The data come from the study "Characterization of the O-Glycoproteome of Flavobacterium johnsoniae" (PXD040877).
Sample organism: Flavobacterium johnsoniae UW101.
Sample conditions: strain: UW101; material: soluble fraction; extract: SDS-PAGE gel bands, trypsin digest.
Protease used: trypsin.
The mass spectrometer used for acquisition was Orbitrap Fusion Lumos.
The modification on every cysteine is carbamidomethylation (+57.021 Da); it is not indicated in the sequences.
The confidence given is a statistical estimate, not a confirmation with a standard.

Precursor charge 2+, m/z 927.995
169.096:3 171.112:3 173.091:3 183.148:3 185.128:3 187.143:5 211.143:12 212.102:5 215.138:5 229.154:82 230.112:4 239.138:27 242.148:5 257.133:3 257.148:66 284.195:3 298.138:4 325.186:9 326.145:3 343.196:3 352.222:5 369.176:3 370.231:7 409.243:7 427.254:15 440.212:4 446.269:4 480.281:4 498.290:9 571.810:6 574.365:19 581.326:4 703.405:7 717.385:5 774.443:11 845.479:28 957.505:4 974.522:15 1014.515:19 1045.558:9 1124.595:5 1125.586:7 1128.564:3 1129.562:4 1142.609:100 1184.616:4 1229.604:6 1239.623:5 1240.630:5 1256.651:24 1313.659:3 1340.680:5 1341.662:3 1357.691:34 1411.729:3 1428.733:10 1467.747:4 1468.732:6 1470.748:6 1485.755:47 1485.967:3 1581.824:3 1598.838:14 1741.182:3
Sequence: (+42.01)-TLIGATNPAEAAEGTIRK
Probability: 75%
Observed mass: 1853.975 Da
Marked peaks: 574.365 (y5); 703.405 (y6); 774.443 (y7); 845.479 (y8); 974.522 (y9); 1045.558 (y10); 1142.609 (y11); 571.810 (y11 2+); 1256.651 (y12); 1357.691 (y13); 1428.733 (y14); 1485.755 (y15); 1598.838 (y16); 257.148 (b2); 370.231 (b3); 427.254 (b4); 498.290 (b5); 1124.595 (y11-H2O); 1125.586 (y11-NH3); 1239.623 (y12-NH3); 1340.680 (y13-NH3); 1467.747 (y15-H2O); 1468.732 (y15-NH3); 1581.824 (y16-NH3); 239.138 (b2-H2O); 352.222 (b3-H2O); 409.243 (b4-H2O); 480.281 (b5-H2O); 581.326 (b6-H2O); 229.154 (a2); 169.096 (internal PA); 171.112 (internal IG); 173.091 (internal AT); 187.143 (internal TI-CO); 212.102 (internal NP); 215.138 (internal TI); 230.112 (internal GAT); 242.148 (internal IGA); 284.195 (internal LIG); 298.138 (internal PAE); 343.196 (internal IGAT); 369.176 (internal PAEA); 440.212 (internal PAEAA); 1240.630 (y12-NH3 isotope)